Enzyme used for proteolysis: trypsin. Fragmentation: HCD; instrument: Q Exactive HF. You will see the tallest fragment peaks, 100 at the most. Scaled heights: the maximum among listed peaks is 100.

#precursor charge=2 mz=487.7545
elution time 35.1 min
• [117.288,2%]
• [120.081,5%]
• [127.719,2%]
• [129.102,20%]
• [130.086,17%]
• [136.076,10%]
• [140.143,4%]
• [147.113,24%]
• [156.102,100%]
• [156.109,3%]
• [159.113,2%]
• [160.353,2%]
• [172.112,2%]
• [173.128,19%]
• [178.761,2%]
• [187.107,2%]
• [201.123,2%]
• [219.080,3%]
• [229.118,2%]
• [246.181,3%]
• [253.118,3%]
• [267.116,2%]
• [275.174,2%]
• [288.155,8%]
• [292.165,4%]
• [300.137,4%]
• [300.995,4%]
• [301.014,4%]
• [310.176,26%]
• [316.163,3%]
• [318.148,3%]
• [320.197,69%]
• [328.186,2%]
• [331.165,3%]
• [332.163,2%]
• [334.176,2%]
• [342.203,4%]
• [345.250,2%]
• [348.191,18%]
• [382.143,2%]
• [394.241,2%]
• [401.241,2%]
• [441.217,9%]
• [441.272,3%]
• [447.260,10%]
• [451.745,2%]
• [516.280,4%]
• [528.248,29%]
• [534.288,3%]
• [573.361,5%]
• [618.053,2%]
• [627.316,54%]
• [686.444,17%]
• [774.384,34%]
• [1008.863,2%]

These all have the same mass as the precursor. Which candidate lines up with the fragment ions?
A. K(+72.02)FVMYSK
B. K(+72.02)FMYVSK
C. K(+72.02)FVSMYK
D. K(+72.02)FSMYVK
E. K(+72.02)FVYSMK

C.

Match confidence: 90%
Assigned peaks:
147.113  y1
310.176  y2
441.217  y3
528.248  y4
627.316  y5
774.384  y6
348.191  b2
447.260  b3
534.288  b4
129.102  y1-H2O
130.086  y1-NH3
292.165  y2-H2O
331.165  b2-NH3
516.280  b4-H2O
173.128  a1
320.197  a2
159.113  int VS-CO
187.107  int VS
219.080  int SM
300.137  int VSM-H2O
316.163  int FVS-H2O
318.148  int VSM
334.176  int FVS
382.143  int SMY
120.081  imm F
136.076  imm Y